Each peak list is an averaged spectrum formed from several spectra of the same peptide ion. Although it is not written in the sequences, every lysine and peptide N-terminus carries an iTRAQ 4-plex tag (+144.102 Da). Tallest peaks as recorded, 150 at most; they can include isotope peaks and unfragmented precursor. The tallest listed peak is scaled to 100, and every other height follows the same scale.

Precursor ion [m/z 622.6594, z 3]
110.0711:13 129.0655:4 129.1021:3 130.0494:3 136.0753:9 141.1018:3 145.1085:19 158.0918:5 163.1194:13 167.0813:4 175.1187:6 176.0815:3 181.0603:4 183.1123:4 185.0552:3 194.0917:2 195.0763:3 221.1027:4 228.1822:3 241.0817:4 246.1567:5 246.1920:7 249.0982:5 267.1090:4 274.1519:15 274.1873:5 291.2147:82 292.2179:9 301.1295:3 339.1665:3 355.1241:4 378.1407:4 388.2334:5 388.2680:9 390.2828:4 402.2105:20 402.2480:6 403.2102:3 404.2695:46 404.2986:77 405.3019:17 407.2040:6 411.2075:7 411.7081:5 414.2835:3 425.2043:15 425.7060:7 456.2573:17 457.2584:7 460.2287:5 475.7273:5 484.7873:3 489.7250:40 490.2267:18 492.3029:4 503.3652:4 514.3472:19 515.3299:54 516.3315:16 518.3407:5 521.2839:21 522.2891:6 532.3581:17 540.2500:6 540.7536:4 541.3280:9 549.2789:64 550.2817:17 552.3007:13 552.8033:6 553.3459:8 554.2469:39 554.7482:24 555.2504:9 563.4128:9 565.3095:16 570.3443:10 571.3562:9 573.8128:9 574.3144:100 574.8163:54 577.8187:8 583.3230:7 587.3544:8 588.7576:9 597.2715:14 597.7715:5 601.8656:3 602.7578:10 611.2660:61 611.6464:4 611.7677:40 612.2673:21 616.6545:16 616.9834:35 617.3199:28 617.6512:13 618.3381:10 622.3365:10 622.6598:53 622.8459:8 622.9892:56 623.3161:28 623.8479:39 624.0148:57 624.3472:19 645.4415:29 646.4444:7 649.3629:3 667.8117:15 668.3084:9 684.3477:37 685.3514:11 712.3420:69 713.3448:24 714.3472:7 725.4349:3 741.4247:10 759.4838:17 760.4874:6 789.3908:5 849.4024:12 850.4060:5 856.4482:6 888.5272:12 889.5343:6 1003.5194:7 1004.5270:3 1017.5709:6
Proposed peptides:
* EQFYHEENLQLK, probability 0.99
PTMs: only the fixed ones
Theoretical neutral mass: 1864.9563 Da
Matched intensity: 64%
Cleavages seen: 11 of 11
Fragment matches: {"110.0711": "imm. H", "136.0753": "imm. Y", "145.1085": "whole tag", "246.1567": "a1", "249.0982": "int HE-H2O", "267.1090": "int HE", "274.1519": "b1", "274.1873": "y1-NH3", "291.2147": "y1", "292.2179": "y1 13C", "301.1295": "int YH", "402.2105": "b2", "403.2102": "b2 13C", "404.2986": "y2", "405.3019": "y2 13C", "425.2043": "b5^2", "425.7060": "b5^2 13C", "489.7250": "b6^2", "490.2267": "b6^2 13C", "514.3472": "y3-H2O", "515.3299": "y3-NH3", "516.3315": "y3-NH3 13C", "521.2839": "a3", "522.2891": "a3 13C", "532.3581": "y3", "549.2789": "b3", "550.2817": "b3 13C", "554.2469": "b7^2", "554.7482": "b7^2 13C", "555.2504": "b7^2 13C2", "577.8187": "y8^2", "602.7578": "b8-NH3^2", "611.2660": "b8^2", "611.7677": "b8^2 13C", "612.2673": "b8^2 13C2", "616.6545": "p-H2O^3", "616.9834": "p-NH3^3", "617.3199": "p-NH3^3 13C", "617.6512": "p-NH3^3 13C2", "622.6598": "p^3", "622.9892": "p^3 13C", "623.3161": "p^3 13C2", "645.4415": "y4", "646.4444": "y4 13C", "667.8117": "b9^2", "668.3084": "b9^2 13C", "684.3477": "a4", "685.3514": "a4 13C", "712.3420": "b4", "713.3448": "b4 13C", "714.3472": "b4 13C2", "759.4838": "y5", "760.4874": "y5 13C", "849.4024": "b5", "850.4060": "b5 13C", "888.5272": "y6", "889.5343": "y6 13C", "1017.5709": "y7"}

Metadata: The sample under study is from Plasmodium falciparum. Which fragmentation method? HCD.